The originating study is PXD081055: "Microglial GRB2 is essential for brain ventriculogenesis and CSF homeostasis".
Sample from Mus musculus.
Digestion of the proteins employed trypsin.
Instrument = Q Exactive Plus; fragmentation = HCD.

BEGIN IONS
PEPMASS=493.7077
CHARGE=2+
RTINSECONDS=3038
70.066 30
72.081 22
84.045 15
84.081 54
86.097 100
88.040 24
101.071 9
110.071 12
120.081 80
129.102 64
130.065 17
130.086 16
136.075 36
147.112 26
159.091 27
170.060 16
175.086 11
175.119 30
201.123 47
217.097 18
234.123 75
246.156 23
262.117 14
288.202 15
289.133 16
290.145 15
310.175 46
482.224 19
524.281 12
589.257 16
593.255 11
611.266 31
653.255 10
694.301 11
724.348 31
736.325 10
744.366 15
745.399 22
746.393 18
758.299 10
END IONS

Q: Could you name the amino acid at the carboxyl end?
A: Residue: arginine (R).

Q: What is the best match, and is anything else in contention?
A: WFTM(ox)DDR
Match confidence: 95%
Other possibilities: none

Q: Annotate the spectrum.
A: 120.08 = imm F, 175.12 = y1, 159.09 = imm W, 88.04 = imm D, 589.26 = y5-CH4SO, 290.15 = y2, 736.33 = y6-CH4SO, 653.26 = y5

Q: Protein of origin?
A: ArfGAP with dual PH domains 1 (Adap1, E9PY16), residues 274 to 280.

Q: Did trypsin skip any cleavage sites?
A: No.

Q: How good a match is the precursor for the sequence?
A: With a calculated m/z of 493.7055, the error comes to +4.5 ppm.

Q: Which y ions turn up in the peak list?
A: y1, y2 and y5.